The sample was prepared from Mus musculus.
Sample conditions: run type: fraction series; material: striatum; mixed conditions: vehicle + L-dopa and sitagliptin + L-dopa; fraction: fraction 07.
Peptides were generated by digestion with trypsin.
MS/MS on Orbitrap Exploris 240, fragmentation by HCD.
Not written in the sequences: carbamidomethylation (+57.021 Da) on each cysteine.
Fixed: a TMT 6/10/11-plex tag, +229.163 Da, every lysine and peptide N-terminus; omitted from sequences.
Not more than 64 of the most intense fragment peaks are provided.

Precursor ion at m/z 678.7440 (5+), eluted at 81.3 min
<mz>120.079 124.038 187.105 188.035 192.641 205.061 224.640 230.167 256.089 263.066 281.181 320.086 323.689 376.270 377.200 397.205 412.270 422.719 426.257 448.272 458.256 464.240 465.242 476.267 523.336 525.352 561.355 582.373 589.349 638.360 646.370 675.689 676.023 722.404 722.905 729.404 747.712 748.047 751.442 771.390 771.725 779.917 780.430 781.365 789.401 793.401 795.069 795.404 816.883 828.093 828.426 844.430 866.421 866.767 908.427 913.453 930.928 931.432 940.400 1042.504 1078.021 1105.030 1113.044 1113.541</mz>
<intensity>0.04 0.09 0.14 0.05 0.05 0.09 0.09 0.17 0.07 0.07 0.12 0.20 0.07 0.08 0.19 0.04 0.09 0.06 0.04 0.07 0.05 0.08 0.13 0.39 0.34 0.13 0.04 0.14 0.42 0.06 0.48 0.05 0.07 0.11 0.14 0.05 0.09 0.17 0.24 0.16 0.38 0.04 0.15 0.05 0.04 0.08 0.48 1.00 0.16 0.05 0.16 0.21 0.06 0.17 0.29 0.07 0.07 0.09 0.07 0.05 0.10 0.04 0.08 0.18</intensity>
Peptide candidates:
1) M[Oxidation]VIGM[Oxidation]DVAASEFYRDGKYDLDFK, confident
Modified residues: oxidation on M1 and oxidation on M5 | Calculated mass: 3388.7292 Da | Precursor mass error: -13.4 ppm | Cleavages seen: 16 of 22 | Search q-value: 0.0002 | Protein's organism: Mus musculus | Order not fixed by the main ion series: S10-E11, F12-R14, G16-D19
Interpreted peaks:
376.270  y1
523.336  y2
638.360  y3
751.442  y4
722.404  y8(2+)
779.917  y9(2+)
675.689  y12(3+)
747.712  y14(3+)
771.390  y15(3+)
795.069  y16(3+)
828.093  y17(3+)
377.200  b1
476.267  b2
589.349  b3
646.370  b4
793.401  b5
908.427  b6
412.270  b2-CH4SO
458.256  b2-H2O
525.352  b3-CH4SO
582.373  b4-CH4SO
729.404  b5-CH4SO
844.430  b6-CH4SO
448.272  a2
561.355  a3
205.061  int GM[Oxidation]
263.066  int M[Oxidation]D
320.086  int GM[Oxidation]D
120.079  immonium F
230.167  tag ion
676.023  y12(3+) M+1
722.905  y8(2+) M+1
748.047  y14(3+) M+1
771.725  y15(3+) M+1
795.404  y16(3+) M+1